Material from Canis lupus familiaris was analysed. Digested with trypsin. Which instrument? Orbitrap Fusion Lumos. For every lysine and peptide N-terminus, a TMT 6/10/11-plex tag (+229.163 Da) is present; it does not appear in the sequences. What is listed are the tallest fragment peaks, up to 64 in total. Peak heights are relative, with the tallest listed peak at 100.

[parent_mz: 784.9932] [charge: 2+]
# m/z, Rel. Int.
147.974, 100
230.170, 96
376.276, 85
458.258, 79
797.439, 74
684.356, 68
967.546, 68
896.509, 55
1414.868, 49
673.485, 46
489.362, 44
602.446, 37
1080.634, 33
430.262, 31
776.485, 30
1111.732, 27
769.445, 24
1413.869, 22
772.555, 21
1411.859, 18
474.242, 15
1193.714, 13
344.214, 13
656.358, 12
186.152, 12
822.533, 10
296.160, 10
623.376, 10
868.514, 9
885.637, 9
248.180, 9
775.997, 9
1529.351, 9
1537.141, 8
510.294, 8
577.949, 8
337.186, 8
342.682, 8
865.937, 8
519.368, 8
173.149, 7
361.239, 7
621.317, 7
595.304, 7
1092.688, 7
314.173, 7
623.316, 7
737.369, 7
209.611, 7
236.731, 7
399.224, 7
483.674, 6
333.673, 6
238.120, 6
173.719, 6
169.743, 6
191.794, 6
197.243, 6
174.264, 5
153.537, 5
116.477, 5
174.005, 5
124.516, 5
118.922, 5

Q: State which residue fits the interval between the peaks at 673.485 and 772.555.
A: Subtraction gives 99.070, which matches the residue mass of valine (V) (99.068).

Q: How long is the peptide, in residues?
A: 11 residues.

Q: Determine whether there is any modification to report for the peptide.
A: No, there is none to report.

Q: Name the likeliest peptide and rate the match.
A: GGNPELVALIK
Estimated confidence: 0.99

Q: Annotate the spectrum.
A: 230.170 = intact tag | 344.214 = b2 | 376.276 = y1 | 430.262 = a3 | 458.258 = b3 | 489.362 = y2 | 510.294 = internal-PELVA | 602.446 = y3 | 623.376 = internal-PELVAL | 656.358 = a5 | 673.485 = y4 | 684.356 = b5 | 769.445 = a6 | 772.555 = y5 | 775.997 = precursor-H2O^2+ | 776.485 = precursor-NH3^2+ | 797.439 = b6 | 868.514 = a7 | 885.637 = y6 | 896.509 = b7 | 967.546 = b8 | 1080.634 = b9 | 1111.732 = y8 | 1193.714 = b10

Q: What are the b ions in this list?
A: b2, b3, b5, b6, b7, b8, b9 and b10.

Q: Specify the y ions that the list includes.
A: y1, y2, y3, y4, y5, y6 and y8.